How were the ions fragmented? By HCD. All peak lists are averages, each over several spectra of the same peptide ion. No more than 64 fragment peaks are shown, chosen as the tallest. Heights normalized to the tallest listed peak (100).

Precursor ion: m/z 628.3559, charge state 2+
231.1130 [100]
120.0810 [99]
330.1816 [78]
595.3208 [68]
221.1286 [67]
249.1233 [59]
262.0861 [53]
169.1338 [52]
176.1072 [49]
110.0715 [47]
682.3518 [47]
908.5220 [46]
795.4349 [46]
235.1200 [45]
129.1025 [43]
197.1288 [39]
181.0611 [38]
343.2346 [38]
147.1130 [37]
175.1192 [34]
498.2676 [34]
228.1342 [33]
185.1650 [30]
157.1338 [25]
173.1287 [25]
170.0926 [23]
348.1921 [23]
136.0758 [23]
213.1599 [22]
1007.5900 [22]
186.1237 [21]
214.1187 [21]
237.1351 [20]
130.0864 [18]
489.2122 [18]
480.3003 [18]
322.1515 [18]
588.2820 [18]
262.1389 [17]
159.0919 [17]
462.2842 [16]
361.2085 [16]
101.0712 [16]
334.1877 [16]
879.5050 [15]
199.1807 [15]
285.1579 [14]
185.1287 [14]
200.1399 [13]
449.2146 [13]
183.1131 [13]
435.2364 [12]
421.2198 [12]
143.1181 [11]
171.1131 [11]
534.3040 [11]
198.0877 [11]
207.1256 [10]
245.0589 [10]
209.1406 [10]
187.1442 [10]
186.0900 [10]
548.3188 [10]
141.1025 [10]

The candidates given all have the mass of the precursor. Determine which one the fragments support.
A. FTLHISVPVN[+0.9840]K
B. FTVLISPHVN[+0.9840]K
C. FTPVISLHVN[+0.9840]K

Answer: B, FTVLISPHVN[+0.9840]K. b and y ions matched: 5 for A, 11 for B and 6 for C.

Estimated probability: 0.99
Annotated peaks: 147.11 -> y1+, 262.14 -> y2+, 361.21 -> y3+, 498.27 -> y4+, 595.32 -> y5+, 682.35 -> y6+, 795.43 -> y7+, 908.52 -> y8+, 1007.59 -> y9+, 249.12 -> b2+, 348.19 -> b3+, 129.10 -> y1-H2O+, 130.09 -> y1-NH3+, 231.11 -> b2-H2O+, 330.18 -> b3-H2O+, 221.13 -> a2+, 185.17 -> internal-VL-CO, 207.13 -> internal-PH-CO, 209.14 -> internal-HV-CO, 213.16 -> internal-VL, 235.12 -> internal-PH, 237.14 -> internal-HV, 322.15 -> internal-SPH, 334.19 -> internal-PHV, 421.22 -> internal-SPHV, 435.24 -> internal-ISPH, 449.21 -> internal-PHVN[+0.9840], 110.07 -> Imm-H, 120.08 -> Imm-F